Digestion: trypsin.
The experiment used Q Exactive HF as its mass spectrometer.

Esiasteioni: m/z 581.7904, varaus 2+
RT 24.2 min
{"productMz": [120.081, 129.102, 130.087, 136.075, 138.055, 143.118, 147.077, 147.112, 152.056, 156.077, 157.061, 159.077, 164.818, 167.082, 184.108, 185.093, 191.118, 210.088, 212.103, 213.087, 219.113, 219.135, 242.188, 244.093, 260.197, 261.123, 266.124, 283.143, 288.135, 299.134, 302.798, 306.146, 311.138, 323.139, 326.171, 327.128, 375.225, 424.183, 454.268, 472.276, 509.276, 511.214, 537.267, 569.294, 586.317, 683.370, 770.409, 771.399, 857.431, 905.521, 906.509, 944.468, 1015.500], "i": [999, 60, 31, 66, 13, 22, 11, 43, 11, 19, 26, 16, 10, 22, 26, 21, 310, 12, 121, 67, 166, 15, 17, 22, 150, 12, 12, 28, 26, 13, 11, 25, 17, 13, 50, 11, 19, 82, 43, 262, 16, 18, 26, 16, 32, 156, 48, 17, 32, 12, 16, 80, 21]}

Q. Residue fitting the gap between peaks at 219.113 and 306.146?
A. The distance between the peaks is 87.033, which fits the residue mass of serine (S), 87.032.

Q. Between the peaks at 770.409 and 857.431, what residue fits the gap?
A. The residue mass of serine (S) is 87.032, which matches the gap of 87.022.

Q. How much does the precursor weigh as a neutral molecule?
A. Multiplying (m/z − 1.00728) by 2 gives a neutral mass of 1161.566 Da.

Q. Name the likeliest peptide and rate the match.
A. FASSSPNPDLK
Posterior probability: 0.99
Competing matches: none close

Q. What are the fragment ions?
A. 147.112 -> y(1), 260.197 -> y(2), 375.225 -> y(3), 472.276 -> y(4), 586.317 -> y(5), 683.370 -> y(6), 770.409 -> y(7), 857.431 -> y(8), 944.468 -> y(9), 1015.500 -> y(10), 219.113 -> b(2), 306.146 -> b(3), 129.102 -> y(1)-H2O, 130.087 -> y(1)-NH3, 242.188 -> y(2)-H2O, 454.268 -> y(4)-H2O, 569.294 -> y(5)-NH3, 288.135 -> b(3)-H2O, 191.118 -> a(2), 159.077 -> internal AS, 167.082 -> internal SP-H2O, 184.108 -> internal PN-CO, 185.093 -> internal SP, 212.103 -> internal PN, 213.087 -> internal PD, 299.134 -> internal SPN, 326.171 -> internal PDL, 327.128 -> internal NPD, 424.183 -> internal PNPD, 537.267 -> internal PNPDL, 120.081 -> immonium F

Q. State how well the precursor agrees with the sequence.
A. The computed m/z is 581.7906; the error is therefore -0.3 ppm.

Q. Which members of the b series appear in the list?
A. b2 and b3.